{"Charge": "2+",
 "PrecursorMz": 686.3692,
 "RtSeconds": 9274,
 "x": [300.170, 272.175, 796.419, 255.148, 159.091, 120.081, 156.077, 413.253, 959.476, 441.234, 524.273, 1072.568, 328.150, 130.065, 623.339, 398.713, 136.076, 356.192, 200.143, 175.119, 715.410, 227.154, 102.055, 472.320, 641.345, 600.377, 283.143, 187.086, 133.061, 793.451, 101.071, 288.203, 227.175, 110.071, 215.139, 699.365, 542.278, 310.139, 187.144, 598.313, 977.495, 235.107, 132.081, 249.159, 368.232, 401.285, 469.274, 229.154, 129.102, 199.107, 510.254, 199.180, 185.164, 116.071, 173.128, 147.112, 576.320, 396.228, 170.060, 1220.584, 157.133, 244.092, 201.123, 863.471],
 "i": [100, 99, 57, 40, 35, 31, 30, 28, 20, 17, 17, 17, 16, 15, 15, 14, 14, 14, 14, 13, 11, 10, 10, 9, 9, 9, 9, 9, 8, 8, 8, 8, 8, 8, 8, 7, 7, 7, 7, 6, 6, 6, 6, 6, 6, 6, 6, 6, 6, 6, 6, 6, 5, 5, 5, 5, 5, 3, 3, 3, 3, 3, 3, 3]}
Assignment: WLLYPTEITVH
Posterior probability: 0.99
Calculated mass: 1370.7234 Da
Explained intensity: 68%
Cleavages seen: 9 of 10
From protein: Integrin alpha-3 (ITGA3, P26006)
Observed mass: 1370.724 Da
Order not fixed by the main ion series: W1-L2
Peaks accounted for: 102.055 is E immonium; 110.071 is H immonium; 136.076 is Y immonium; 156.077 is y_1; 159.091 is W immonium; 173.128 is internal TV-CO; 187.144 is internal IT-CO; 199.107 is internal PT; 199.180 is internal LL-CO; 201.123 is internal TV; 215.139 is internal IT; 227.175 is internal LL; 255.148 is y_2; 272.175 is a_2; 300.170 is b_2; 310.139 is internal PTE-H2O; 328.150 is internal PTE; 356.192 is y_3; 398.713 is y_7 2+; 413.253 is b_3; 441.234 is internal PTEI; 469.274 is y_4; 542.278 is internal PTEIT; 576.320 is b_4; 598.313 is y_5; 641.345 is internal PTEITV; 699.365 is y_6; 796.419 is y_7; 959.476 is y_8; 1072.568 is y_9

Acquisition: The sample material stems from Homo sapiens. Sample details: material: cultured cells; medium: RPMI 1640 with 10% fetal calf serum. Ions fragmented via HCD.